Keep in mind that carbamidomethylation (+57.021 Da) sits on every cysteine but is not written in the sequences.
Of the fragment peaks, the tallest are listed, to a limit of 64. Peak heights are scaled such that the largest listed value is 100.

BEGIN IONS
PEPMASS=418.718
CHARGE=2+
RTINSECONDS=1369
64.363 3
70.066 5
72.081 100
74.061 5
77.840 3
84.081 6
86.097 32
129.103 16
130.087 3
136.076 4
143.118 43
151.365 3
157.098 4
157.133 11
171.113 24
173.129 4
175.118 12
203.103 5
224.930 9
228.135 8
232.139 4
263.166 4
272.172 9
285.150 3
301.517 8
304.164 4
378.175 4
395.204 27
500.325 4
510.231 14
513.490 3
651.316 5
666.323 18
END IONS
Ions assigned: 72.081 -> imm V; 143.118 -> a2; 395.204 -> y3; 171.113 -> b2; 666.323 -> y6; 129.103 -> internal GV-CO; 510.231 -> y4; 175.118 -> y1; 228.135 -> b3; 157.098 -> internal GV; 378.175 -> y3-NH3; 136.076 -> imm Y; 232.139 -> y2
Possible identities:
* VAGVDYGR: confident, 99%
Modifications: none | Elemental formula: C36H57N11O12 | Matched intensity: 68% | Cleavages seen: 6 of 7 | Neutral mass: 835.421 Da | Order not shown by the fragments: V1-A2

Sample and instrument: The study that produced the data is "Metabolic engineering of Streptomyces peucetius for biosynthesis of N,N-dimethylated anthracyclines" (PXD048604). Taxonomy: Streptomyces peucetius subsp. caesius. Proteolysis: trypsin. The spectra come from Q Exactive HF, and fragmentation was by HCD.